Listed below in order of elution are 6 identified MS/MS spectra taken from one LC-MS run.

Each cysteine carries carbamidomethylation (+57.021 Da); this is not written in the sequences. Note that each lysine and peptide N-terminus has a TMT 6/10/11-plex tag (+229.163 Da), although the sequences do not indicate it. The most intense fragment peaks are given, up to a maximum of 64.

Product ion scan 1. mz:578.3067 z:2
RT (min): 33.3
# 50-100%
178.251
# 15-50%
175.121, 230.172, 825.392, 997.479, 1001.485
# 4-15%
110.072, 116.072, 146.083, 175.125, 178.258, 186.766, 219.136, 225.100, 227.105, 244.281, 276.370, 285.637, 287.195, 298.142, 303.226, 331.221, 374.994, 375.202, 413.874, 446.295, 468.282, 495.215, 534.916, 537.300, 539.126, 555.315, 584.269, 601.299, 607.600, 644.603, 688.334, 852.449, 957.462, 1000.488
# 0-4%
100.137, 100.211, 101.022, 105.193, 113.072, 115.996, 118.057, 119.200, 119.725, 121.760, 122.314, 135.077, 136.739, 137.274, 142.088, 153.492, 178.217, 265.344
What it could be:
* THSPEAER (0.99)
Peaks accounted for: {"110.072": "imm(H)", "175.121": "y1", "230.172": "intact tag", "298.142": "internal-PEA", "303.226": "a1", "331.221": "b1", "375.202": "y3", "468.282": "b2", "537.300": "b3-18", "555.315": "b3", "584.269": "y5-17", "601.299": "y5", "688.334": "y6", "825.392": "y7", "852.449": "b6"}

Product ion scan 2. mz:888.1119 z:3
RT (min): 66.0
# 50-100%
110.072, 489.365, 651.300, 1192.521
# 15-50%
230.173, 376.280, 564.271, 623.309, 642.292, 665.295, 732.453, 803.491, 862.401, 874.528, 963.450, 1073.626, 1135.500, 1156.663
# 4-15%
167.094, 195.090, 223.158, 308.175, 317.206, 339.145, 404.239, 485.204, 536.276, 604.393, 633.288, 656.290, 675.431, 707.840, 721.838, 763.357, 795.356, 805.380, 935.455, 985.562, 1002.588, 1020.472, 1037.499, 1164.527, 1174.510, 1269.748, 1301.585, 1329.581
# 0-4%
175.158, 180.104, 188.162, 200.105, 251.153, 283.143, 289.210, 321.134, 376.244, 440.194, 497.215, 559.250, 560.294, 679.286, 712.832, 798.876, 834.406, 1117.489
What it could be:
* SSCSPGGTGDGHLM(+15.99)AQAAGADLK (0.99)
Peaks accounted for: {"110.072": "imm(H)", "167.094": "internal-GH-28", "195.090": "internal-GH", "200.105": "internal-AQ", "223.158": "internal-HL-28", "230.173": "intact tag", "251.153": "internal-HL", "289.210": "a1", "308.175": "internal-GHL", "317.206": "b1", "376.244": "a2", "376.280": "y1", "404.239": "b2", "485.204": "internal-PGGTGD", "489.365": "y2", "536.276": "a3", "564.271": "b3", "604.393": "y3", "623.309": "a4", "633.288": "b4-18", "651.300": "b4", "656.290": "b12-18(2+)", "665.295": "b12(2+)", "675.431": "y4", "712.832": "b13-18(2+)", "721.838": "b13(2+)", "732.453": "y5", "795.356": "b14(2+)", "803.491": "y6", "805.380": "b6", "834.406": "a7", "862.401": "b7", "874.528": "y7", "935.455": "a8", "963.450": "b8", "985.562": "y8-17", "1002.588": "y8", "1020.472": "b9", "1073.626": "y9", "1117.489": "b10-18", "1135.500": "b10", "1156.663": "y10-64", "1164.527": "a11", "1174.510": "b11-18", "1192.521": "b11", "1269.748": "y11-64", "1301.585": "a12", "1329.581": "b12"}

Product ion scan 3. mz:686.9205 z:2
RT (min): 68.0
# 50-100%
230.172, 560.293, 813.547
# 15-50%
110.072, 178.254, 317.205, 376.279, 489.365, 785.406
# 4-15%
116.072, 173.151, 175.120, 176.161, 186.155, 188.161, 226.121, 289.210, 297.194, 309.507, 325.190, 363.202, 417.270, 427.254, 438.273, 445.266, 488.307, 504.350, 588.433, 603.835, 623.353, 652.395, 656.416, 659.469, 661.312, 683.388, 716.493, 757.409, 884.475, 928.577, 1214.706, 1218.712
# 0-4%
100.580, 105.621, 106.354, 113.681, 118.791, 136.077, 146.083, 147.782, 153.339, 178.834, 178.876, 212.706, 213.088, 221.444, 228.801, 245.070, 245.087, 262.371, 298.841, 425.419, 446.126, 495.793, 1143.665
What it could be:
* SQDPGAVIK (0.99)
Peaks accounted for: {"213.088": "internal-DP", "226.121": "internal-PGA", "230.172": "intact tag", "289.210": "a1", "317.205": "b1", "325.190": "internal-PGAV", "376.279": "y1", "417.270": "a2", "427.254": "b2-18", "438.273": "internal-PGAVI", "445.266": "b2", "489.365": "y2", "560.293": "b3", "588.433": "y3", "659.469": "y4", "716.493": "y5", "757.409": "a6", "785.406": "b6", "813.547": "y6", "884.475": "b7", "928.577": "y7"}

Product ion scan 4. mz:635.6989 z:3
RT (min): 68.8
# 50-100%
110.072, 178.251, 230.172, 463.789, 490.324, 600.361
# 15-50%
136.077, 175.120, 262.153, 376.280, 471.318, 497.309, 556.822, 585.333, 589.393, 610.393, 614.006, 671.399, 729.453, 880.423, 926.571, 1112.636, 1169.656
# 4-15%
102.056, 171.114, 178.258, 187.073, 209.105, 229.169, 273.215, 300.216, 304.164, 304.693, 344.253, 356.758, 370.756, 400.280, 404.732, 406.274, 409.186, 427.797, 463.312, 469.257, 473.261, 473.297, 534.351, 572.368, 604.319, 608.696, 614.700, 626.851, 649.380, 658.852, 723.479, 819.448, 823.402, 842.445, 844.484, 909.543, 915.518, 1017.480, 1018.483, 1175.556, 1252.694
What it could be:
* RQILADADGM(+15.99)VNK (0.99)
Peaks accounted for: {"230.172": "intact tag", "370.756": "b4(2+)", "376.280": "y1", "406.274": "b5(2+)", "463.789": "b6(2+)", "473.297": "y2-17", "490.324": "y2", "497.309": "b2-17", "556.822": "b8(2+)", "572.368": "y3-17", "585.333": "b9(2+)", "589.393": "y3", "610.393": "b3-17", "658.852": "b10(2+)", "723.479": "b4-17", "729.453": "y5-64", "844.484": "y6-64", "909.543": "b6-17", "915.518": "y7-64", "926.571": "b6", "1112.636": "b8", "1169.656": "b9", "1252.694": "b10-64"}

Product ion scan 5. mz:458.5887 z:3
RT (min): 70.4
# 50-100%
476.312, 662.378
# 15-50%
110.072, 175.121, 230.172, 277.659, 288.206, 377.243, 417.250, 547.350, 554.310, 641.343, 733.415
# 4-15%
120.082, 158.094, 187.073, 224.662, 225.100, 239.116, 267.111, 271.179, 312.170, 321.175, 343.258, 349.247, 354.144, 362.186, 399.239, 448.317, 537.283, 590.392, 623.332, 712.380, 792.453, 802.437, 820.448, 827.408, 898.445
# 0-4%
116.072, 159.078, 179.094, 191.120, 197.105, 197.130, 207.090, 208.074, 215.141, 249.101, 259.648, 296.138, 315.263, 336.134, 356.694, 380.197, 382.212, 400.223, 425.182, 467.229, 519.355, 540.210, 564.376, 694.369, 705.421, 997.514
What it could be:
* FVADASHELR (0.99)
Peaks accounted for: {"110.072": "imm(H)", "120.082": "imm(F)", "158.094": "y1-17", "159.078": "internal-AS", "175.121": "y1", "187.073": "internal-AD", "197.105": "internal-SH-28", "207.090": "internal-SH-18", "225.100": "internal-SH", "230.172": "intact tag", "239.116": "internal-HE-28", "249.101": "internal-HE-18", "267.111": "internal-HE", "271.179": "y2-17", "277.659": "y4(2+)", "288.206": "y2", "296.138": "internal-ASH", "312.170": "y5-18(2+)", "321.175": "y5(2+)", "336.134": "internal-SHE-18", "349.247": "a1", "354.144": "internal-SHE", "356.694": "y6(2+)", "362.186": "internal-HEL-18", "377.243": "b1", "380.197": "internal-HEL", "399.239": "y3-18", "400.223": "y3-17", "417.250": "y3", "425.182": "internal-ASHE", "448.317": "a2", "467.229": "internal-SHEL", "476.312": "b2", "519.355": "a3", "537.283": "y4-17", "547.350": "b3", "554.310": "y4", "623.332": "y5-18", "641.343": "y5", "662.378": "b4", "694.369": "y6-18", "705.421": "a5", "712.380": "y6", "733.415": "b5", "792.453": "a6", "802.437": "b6-18", "820.448": "b6", "827.408": "y7", "898.445": "y8", "997.514": "y9"}

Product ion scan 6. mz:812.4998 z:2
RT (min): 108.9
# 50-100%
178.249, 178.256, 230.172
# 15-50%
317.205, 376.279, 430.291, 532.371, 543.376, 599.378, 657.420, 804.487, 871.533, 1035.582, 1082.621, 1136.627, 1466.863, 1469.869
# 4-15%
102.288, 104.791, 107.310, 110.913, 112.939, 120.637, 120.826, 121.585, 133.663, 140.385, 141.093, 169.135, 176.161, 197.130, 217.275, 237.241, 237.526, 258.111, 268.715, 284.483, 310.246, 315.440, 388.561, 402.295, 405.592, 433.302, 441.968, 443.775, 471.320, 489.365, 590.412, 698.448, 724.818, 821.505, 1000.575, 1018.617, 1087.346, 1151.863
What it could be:
* SLLNFTETLK (0.99)
Peaks accounted for: {"230.172": "intact tag", "317.205": "b1", "376.279": "y1", "402.295": "a2", "430.291": "b2", "489.365": "y2", "543.376": "b3", "590.412": "y3", "657.420": "b4", "804.487": "b5"}

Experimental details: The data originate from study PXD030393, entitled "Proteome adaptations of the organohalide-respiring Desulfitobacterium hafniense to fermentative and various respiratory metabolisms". Sample source (organism): Desulfitobacterium hafniense DCB-2. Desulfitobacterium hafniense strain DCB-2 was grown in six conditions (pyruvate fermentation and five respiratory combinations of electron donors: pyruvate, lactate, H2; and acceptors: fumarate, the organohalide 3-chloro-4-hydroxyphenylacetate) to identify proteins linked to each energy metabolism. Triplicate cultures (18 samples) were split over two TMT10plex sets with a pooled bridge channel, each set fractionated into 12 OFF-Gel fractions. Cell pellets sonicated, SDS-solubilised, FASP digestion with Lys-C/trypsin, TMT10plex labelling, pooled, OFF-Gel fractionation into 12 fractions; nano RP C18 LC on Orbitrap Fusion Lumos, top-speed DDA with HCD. Sample details: strain: DCB-2; material: cells; extract: OFF-Gel peptide fraction; fraction: 05. The peptides come from proteins digested with trypsin. These are HCD spectra acquired on Orbitrap Fusion Lumos.